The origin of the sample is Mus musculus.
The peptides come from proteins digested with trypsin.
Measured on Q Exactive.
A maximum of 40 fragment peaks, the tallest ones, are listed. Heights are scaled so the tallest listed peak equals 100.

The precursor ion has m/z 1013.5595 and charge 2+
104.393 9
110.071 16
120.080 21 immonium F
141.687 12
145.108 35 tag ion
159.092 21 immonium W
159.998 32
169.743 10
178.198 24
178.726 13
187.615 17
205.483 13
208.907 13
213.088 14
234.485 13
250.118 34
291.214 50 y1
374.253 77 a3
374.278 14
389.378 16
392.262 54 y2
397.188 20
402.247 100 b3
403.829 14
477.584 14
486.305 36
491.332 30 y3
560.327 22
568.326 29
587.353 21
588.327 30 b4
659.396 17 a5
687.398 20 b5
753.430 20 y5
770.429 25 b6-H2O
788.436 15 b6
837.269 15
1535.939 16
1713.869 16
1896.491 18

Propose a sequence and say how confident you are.
[iTRAQ4plex]-TGVWVTLGSEVFDVTK[iTRAQ4plex]
Reliability: 0.99

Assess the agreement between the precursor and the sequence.
The computed m/z is 1013.5586; the error is therefore +0.9 ppm.

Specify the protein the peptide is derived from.
Sulfite oxidase, mitochondrial (Suox, Q8R086), residues 99 to 114.

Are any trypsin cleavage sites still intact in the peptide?
No missed sites.